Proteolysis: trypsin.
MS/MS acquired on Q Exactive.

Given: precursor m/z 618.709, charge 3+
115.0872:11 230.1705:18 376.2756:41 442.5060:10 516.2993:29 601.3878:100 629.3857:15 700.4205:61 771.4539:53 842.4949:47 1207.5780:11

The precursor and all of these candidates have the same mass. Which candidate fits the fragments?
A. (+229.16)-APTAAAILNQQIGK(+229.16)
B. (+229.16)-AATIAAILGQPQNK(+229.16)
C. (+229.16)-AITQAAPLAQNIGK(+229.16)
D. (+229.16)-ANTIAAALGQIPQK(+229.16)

Final answer: D, (+229.16)-ANTIAAALGQIPQK(+229.16). Matched b and y ions: 1 for A, 1 for B, 1 for C and 7 for D.

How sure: near certain
Labelled peaks:
230.17  cleaved tag
376.28  y1
516.30  b3
601.39  y3
629.39  b4
700.42  b5
771.45  b6
842.49  b7